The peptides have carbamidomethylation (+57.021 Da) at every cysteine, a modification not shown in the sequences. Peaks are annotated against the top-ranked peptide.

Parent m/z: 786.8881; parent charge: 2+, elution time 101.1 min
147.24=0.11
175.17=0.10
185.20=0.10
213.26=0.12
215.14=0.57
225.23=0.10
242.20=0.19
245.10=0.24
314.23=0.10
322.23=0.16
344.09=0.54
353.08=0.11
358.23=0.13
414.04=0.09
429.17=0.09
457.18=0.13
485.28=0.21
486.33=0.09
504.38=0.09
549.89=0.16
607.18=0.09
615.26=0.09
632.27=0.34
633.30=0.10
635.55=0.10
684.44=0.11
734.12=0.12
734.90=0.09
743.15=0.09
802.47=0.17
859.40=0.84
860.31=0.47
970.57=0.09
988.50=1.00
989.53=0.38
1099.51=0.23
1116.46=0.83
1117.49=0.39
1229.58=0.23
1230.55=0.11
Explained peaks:
| m/z | ion |
|---|---|
| 175.17 | y1 |
| 322.23 | y2 |
| 485.28 | y3 |
| 632.27 | y4 |
| 802.47 | y6 |
| 859.40 | y7 |
| 988.50 | y8 |
| 1116.46 | y9 |
| 1229.58 | y10 |
| 215.14 | b2 |
| 344.09 | b3 |
| 457.18 | b4 |
| 1099.51 | y9-NH3 |
| 549.89 | y9-H2O++ |
| 429.17 | a4 |
| 615.26 | y4-NH3 or y10++ |
| 486.33 | y3 isotope |
| 633.30 | y4 isotope |
| 860.31 | y7 isotope |
| 989.53 | y8 isotope |
| 1117.49 | y9 isotope |
| 1230.55 | y10 isotope |
First choice: VDELQEGGIFYFR
Est. probability: 0.99
PTMs: none
Elemental formula: C73H105N17O22
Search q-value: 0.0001
Protein's organism: Danio rerio
Stretches of unproven order: V1-D2, G8-I9

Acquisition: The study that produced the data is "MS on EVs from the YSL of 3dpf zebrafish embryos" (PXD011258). Source species: Danio rerio. The sample: material: extracellular vesicles. Proteolysis: trypsin. Mass spectrometer LTQ Orbitrap, fragmentation HCD. Low-resolution MS/MS; allow 0.5 m/z on fragment masses.